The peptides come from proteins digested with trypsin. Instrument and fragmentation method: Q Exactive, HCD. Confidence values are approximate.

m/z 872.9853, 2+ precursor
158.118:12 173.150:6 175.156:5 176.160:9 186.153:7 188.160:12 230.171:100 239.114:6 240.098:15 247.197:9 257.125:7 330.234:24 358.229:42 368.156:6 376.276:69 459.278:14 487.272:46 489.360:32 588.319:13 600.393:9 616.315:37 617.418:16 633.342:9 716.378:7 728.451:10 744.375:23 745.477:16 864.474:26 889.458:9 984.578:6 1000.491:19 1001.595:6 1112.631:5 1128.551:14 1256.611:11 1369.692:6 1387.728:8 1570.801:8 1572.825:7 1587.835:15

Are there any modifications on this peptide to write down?
Yes. What should be reported: a TMT 6/10/11-plex tag on the N-terminus and a TMT 6/10/11-plex tag on K10.

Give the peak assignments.
230.171: tag ion; 376.276: y1; 487.272: b2; 358.229: b1; 616.315: b3; 489.360: y2; 864.474: prec-NH3++; 330.234: a1; 744.375: b4; 1000.491: b6; 745.477: y4; 617.418: y3; 459.278: a2; 1128.551: b7; 588.319: a3; 1256.611: b8; 728.451: y4-NH3; 600.393: y3-NH3; 1387.728: y9; 257.125: int(QQ); 716.378: a4; 1369.692: b9; 1001.595: y6; 1112.631: y7-NH3

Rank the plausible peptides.
(+229.16)-QEEQQQQQLK(+229.16)
Chance of being right: 99%

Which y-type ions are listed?
y1, y2, y3, y4, y6 and y9.